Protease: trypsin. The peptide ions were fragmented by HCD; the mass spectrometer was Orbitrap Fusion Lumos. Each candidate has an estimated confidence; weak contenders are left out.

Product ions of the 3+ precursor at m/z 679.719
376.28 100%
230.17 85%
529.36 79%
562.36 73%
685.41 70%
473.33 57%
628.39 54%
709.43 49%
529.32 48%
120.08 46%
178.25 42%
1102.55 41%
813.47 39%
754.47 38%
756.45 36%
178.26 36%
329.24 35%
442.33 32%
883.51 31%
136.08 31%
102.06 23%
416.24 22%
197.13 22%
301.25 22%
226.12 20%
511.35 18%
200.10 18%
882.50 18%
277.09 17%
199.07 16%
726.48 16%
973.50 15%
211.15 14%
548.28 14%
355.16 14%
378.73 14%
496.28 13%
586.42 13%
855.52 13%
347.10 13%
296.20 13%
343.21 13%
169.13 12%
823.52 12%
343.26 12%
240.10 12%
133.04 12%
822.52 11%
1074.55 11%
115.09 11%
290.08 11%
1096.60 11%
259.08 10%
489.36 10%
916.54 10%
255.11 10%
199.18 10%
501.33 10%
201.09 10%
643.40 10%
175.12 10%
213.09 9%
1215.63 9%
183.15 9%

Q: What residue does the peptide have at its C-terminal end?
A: Lysine (K)

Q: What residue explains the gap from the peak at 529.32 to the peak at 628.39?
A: The peaks are 99.07 apart, matching valine (V) with residue mass 99.07.

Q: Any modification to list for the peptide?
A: Yep: a TMT 6/10/11-plex tag on the N-terminus, carbamidomethylation on C8 and a TMT 6/10/11-plex tag on K14.

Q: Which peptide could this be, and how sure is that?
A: (tmt)-DALVGAGC(cam)ELLFWK(tmt)
Chance of being right: 0.99

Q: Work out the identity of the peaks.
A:
  376.28 y1
  230.17 cleaved tag
  562.36 y2
  685.41 b5
  628.39 b4
  709.43 y3
  529.32 b3
  120.08 imm F
  1102.55 b9
  813.47 b7
  756.45 b6
  102.06 imm E
  416.24 b2
  973.50 b8
  347.10 GC(cam)E internal
  823.52 y4 M+1
  133.04 imm C(cam)
  822.52 y4
  1074.55 a9
  501.33 a3
  1215.63 b10

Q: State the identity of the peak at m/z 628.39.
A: The signal at m/z 628.39 corresponds to b4, namely the first 4 residues (DALV), charge 1+.

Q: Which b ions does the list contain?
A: b2, b3, b4, b5, b6, b7, b8, b9 and b10.